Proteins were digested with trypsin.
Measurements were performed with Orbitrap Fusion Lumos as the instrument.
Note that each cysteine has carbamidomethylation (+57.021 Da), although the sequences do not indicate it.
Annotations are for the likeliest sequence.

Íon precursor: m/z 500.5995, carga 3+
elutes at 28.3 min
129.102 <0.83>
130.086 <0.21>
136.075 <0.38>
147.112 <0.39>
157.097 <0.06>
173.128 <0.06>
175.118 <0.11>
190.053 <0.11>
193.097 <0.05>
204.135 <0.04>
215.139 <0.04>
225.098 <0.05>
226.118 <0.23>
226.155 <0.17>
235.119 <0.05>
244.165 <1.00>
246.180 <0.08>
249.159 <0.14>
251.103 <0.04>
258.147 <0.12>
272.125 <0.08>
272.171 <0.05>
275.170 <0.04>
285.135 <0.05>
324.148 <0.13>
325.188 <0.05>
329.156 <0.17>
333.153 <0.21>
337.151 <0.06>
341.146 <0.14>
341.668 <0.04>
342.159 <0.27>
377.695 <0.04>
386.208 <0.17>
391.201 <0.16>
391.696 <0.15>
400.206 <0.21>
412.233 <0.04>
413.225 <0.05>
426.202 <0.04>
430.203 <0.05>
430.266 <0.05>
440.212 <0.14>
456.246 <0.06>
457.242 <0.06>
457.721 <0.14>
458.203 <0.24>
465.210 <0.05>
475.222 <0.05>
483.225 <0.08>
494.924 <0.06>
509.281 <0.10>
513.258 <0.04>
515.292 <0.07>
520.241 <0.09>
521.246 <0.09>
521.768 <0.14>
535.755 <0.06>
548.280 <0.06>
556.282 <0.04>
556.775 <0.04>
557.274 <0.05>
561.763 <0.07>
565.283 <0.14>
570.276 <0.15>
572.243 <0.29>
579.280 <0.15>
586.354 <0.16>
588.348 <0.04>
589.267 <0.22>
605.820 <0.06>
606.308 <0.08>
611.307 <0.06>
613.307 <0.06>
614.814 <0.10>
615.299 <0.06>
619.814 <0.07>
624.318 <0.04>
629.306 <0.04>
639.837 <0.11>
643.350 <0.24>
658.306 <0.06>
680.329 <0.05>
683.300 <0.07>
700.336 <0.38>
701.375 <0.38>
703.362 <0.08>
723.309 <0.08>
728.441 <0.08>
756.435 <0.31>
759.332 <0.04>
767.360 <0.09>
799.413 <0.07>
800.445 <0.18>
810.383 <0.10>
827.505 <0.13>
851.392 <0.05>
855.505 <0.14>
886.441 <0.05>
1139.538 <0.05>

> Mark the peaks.
129.10 = y1-H2O | 130.09 = y1-NH3 | 147.11 = y1 | 157.10 = internal-GV | 226.16 = y2-H2O | 244.17 = y2 | 272.13 = internal-VDG | 329.16 = b3 | 341.67 = b6-H2O++ | 342.16 = b6-NH3++ | 391.20 = b7-H2O++ | 391.70 = b7-NH3++ | 400.21 = b7++ | 430.20 = a4 | 430.27 = y4 | 457.24 = internal-NKVD | 457.72 = b8++ | 458.20 = b4 | 494.92 = parent-NH3+++ | 570.28 = b11-H2O++ | 572.24 = b5 | 579.28 = b11++ | 586.35 = y6 | 619.81 = b12-H2O++ | 683.30 = b6-NH3 | 700.34 = b6 | 701.38 = y7 | 799.41 = b7 | 800.45 = y8 | 1139.54 = b11-H2O

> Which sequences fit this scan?
RGDENKVDGVSVPK
Confidence: very strong, 99%

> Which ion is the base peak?
m/z 244.165 is y2: the last 2 residues (PK), charge 1+.

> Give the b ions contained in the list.
b3, b4, b5, b6, b7, b8 and b11.

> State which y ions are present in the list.
y1, y2, y4, y6, y7 and y8.

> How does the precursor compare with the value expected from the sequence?
The m/z calculates to 500.5986, so the error is +1.8 ppm.